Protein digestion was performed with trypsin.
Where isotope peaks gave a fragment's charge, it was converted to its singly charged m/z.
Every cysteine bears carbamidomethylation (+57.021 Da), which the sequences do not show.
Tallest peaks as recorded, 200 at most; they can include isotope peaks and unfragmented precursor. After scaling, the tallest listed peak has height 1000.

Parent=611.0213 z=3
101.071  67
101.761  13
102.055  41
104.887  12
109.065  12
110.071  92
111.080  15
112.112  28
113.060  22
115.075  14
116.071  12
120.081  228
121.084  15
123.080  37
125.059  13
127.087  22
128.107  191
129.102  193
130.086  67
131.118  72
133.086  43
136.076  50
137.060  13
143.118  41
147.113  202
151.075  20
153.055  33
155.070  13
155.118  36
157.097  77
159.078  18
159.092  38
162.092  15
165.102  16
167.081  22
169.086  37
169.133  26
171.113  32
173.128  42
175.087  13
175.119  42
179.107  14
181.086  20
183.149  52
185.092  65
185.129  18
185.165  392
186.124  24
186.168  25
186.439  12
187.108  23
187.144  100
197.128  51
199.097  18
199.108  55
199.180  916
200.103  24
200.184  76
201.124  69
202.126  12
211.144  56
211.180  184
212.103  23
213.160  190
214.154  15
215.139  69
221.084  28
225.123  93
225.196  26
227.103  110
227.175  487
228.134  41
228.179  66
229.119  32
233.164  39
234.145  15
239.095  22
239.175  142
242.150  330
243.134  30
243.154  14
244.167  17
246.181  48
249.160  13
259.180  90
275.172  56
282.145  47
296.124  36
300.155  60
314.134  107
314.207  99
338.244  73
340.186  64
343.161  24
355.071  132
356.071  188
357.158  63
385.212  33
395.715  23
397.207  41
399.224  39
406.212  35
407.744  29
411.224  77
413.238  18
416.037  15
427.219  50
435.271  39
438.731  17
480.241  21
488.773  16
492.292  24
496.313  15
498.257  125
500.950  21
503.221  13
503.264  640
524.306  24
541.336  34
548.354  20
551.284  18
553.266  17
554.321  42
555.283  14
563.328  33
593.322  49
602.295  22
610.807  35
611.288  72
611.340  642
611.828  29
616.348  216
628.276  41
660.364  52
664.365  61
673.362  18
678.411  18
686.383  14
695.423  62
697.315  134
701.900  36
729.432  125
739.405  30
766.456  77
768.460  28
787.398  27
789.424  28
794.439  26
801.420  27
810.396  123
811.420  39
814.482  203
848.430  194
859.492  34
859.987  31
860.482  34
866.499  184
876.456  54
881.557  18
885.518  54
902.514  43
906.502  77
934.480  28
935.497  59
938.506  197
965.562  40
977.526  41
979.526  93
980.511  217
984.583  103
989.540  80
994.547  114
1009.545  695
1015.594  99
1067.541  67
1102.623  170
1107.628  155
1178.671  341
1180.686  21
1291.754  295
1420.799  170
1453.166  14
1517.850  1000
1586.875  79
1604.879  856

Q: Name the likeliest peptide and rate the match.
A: ILSPELAIQHILPCVK, 99%

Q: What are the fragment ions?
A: [(147.113, "y1"), (246.181, "y2"), (406.212, "y3"), (503.264, "y4"), (616.348, "y5"), (729.432, "y6"), (866.499, "y7"), (994.547, "y8"), (1107.628, "y9"), (554.321, "y9 2+"), (1178.671, "y10"), (1291.754, "y11"), (1420.799, "y12"), (1517.850, "y13"), (1604.879, "y14"), (859.492, "y15 2+"), (227.175, "b2"), (314.207, "b3"), (965.562, "b9"), (1102.623, "b10"), (129.102, "y1-H2O"), (130.086, "y1-NH3"), (977.526, "y8-NH3"), (701.900, "y12-H2O 2+"), (1586.875, "y14-H2O"), (794.439, "y14-NH3 2+"), (199.180, "a2"), (157.097, "internal-SP-CO"), (167.081, "internal-SP-H2O"), (173.128, "internal-LS-CO"), (183.149, "internal-LP-CO"), (185.092, "internal-SP"), (185.129, "internal-LA"), (199.108, "internal-PE-CO"), (201.124, "internal-LS"), (211.144, "internal-LP"), (214.154, "internal-IQ-CO"), (215.139, "internal-EL-CO"), (225.123, "internal-EL-H2O"), (227.103, "internal-PE"), (242.150, "internal-IQ"), (243.134, "internal-EL"), (296.124, "internal-SPE-H2O"), (314.134, "internal-SPE"), (340.186, "internal-PEL"), (357.158, "internal-PCV"), (411.224, "internal-PELA"), (427.219, "internal-LSPE"), (492.292, "internal-IQHI"), (524.306, "internal-PELAI"), (101.071, "immonium Q"), (102.055, "immonium E"), (110.071, "immonium H"), (200.184, "a2 isotope"), (202.126, "internal-LS isotope"), (228.179, "b2 isotope"), (243.154, "internal-IQ isotope"), (859.987, "y15 2+ isotope"), (860.482, "y15 2+ 2nd isotope")]

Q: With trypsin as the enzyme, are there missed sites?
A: None present.

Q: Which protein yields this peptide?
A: Serine/threonine-protein phosphatase 2A 65 kDa regulatory subunit A beta isoform (LOC104217882, A0A1U7VVT0, Nicotiana sylvestris), residues 310 to 325; number of other genes with the same peptide: 7.